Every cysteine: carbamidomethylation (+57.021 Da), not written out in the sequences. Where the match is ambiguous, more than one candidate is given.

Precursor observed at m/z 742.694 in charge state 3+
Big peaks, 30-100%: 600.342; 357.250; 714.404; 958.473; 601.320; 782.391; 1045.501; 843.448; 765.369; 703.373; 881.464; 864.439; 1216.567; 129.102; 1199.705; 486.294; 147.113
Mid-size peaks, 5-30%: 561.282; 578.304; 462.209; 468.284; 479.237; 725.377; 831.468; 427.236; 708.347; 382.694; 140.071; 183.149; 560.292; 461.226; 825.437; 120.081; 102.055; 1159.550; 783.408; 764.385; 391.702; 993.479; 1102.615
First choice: QNVHVFGVEGNSDELDEPIK
Reliability: 99%
Calculated mass: 2225.0600 Da; Intensity explained: 78%; Precursor neutral mass: 2225.060 Da; Order not shown by the fragments: Q1-H4, P18-I19
Peak annotations:
- 102.055: E immonium
- 120.081: F immonium
- 129.102: y1-H2O
- 147.113: y1
- 357.250: y3
- 382.694: b7-H2O 2+
- 391.702: b7 2+
- 461.226: b4-H2O
- 462.209: b4-NH3
- 468.284: y4-H2O
- 479.237: b4
- 486.294: y4
- 560.292: b5-H2O
- 561.282: b5-NH3
- 578.304: b5
- 601.320: y5
- 708.347: b6-NH3
- 714.404: y6
- 725.377: b6
- 764.385: b7-H2O
- 765.369: b7-NH3
- 782.391: b7
- 825.437: y7-H2O
- 843.448: y7
- 864.439: b8-NH3
- 881.464: b8
- 958.473: y8
- 993.479: b9-NH3
- 1045.501: y9
- 1159.550: y10
- 1216.567: y11

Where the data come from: Conditions of this sample: run type: standard. Fragmented using HCD. Sample: chemically synthesised peptides.